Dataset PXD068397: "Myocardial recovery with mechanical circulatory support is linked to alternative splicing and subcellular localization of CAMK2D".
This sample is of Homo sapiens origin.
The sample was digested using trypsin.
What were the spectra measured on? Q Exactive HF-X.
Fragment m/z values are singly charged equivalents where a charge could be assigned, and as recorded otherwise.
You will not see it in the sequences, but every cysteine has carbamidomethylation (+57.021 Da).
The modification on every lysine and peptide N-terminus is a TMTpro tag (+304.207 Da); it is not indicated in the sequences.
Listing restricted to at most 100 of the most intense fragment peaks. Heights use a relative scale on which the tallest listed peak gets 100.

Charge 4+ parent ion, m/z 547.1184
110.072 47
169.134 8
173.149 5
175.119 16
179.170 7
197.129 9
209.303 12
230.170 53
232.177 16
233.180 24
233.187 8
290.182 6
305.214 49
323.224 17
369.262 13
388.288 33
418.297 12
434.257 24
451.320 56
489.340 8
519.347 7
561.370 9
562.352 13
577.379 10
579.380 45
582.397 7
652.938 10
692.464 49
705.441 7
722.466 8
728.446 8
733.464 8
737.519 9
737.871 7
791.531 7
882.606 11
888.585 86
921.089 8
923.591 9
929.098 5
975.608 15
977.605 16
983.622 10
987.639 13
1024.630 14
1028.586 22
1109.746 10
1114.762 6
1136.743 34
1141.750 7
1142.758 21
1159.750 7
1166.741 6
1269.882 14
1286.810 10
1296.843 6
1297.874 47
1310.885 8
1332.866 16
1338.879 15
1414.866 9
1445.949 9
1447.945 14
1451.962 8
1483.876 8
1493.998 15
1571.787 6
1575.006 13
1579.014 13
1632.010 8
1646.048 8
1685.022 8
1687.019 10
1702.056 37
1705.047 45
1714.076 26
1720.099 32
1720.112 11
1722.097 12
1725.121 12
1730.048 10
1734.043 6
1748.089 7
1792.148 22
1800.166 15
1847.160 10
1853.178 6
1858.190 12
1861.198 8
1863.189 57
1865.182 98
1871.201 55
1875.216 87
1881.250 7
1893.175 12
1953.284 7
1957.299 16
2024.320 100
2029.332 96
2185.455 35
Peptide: KQKPVLQK, 99%
Mods: only the fixed ones
Formula: C76[13C]28H181N17[15N]8O23
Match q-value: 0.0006
Measured neutral mass: 2184.444 Da
Residues the ladder does not order: Q2-K3
Annotation: 888.585 y5, 451.320 y1, 305.214 whole tag, 692.464 y3, 1297.874 b3, 579.380 y2, 2185.455 prec, 1493.998 b5, 1269.882 a3, 562.352 y2-NH3, 369.262 b1 2+, 561.370 y2-H2O, 737.519 b1, 791.531 y4